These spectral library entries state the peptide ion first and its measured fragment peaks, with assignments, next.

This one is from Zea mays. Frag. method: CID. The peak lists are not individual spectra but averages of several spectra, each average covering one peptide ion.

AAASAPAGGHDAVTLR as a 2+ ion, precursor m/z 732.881
212.097|58; 214.115|56 b(3)+; 283.134|242 b(4)-H2O+; 301.145|102 b(4)+; 344.186|69 a(5)+;
354.173|130 b(5)-H2O+; 372.182|101 b(5)+; 389.245|66 y(3)+; 451.222|29 b(6)-H2O+; 469.233|57 b(6)+;
538.276|41 y(11)-H2O++; 540.273|36 b(7)+; 547.282|957 y(11)++; 559.346|167 y(5)+; 582.802|189 y(12)++;
626.315|188 y(13)++; 661.837|176 y(14)++; 674.373|147 y(6)+; 697.347|57 y(15)++; 697.851|75 y(15)++ iso1;
705.324|28; 723.867|80 precursor-H2O++; 791.365|26 b(10)+; 811.433|109 y(7)+; 868.452|125 y(8)+;
906.398|27 b(11)+; 925.471|279 y(9)+; 996.511|156 y(10)+; 1077.539|29; 1093.559|999 y(11)+;
1164.595|80 y(12)+; 1251.627|47 y(13)+; 1322.681|30 y(14)+
Estimated confidence: almost certain

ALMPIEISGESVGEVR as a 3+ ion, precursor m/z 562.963
215.135|90; 274.115|135; 328.214|87; 340.182|363 internal-PIE; 343.177|54;
357.205|104; 397.194|46; 425.268|56; 443.220|42 y(4)-NH3+; 453.261|179 internal-PIEI;
460.244|999 y(4)+; 471.217|70 internal-MPIE; 498.311|115 a(5)+; 524.303|111; 525.299|41;
526.303|164 b(5)+; 541.338|948; 559.313|437 y(5)+; 579.337|24; 587.312|42;
628.344|68 y(6)-H2O+; 629.308|54 y(6)-NH3+; 640.408|379; 646.343|782 y(6)+; 649.528|21;
655.335|156 b(6)+; 657.329|150; 686.347|98 y(13)++; 686.851|217; 698.369|126;
726.352|135; 728.358|52; 729.352|32; 734.435|74; 751.872|108 y(14)++;
765.387|64; 768.437|117 b(7)+; 775.387|447 y(7)+; 795.397|89; 796.389|35;
800.434|707; 813.393|80; 832.405|490 y(8)+; 856.453|30; 894.457|47 b(9)-H2O+;
898.526|51; 899.515|43; 901.427|47 y(9)-H2O+; 913.514|728; 919.434|724 y(9)+;
926.418|158; 928.420|40; 1032.527|150 y(10)+; 1143.530|88 y(11)-H2O+; 1161.563|201 y(11)+
Estimated confidence: almost certain

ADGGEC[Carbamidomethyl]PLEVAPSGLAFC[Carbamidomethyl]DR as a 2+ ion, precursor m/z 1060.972
430.151|89 b(5)+; 450.168|130 y(3)+; 572.168|81 b(6)-H2O+; 590.180|505 b(6)+; 597.237|202 y(4)+;
668.271|255 y(5)+; 766.370|74 y(14)++; 800.312|270 b(8)+; 838.377|101 y(7)+; 846.385|153 y(15)++;
911.346|56 b(9)-H2O+; 925.409|69 y(8)+; 929.354|420 b(9)+; 967.929|109 y(18)++; 1010.412|90 b(10)-H2O+;
1022.458|999 y(9)+; 1028.422|588 b(10)+; 1051.953|134 precursor-H2O++; 1081.443|82 b(11)-H2O+; 1093.495|737 y(10)+;
1099.458|573 b(11)+; 1192.563|205 y(11)+; 1321.608|92 y(12)+; 1531.739|76 y(14)+
Estimated confidence: almost certain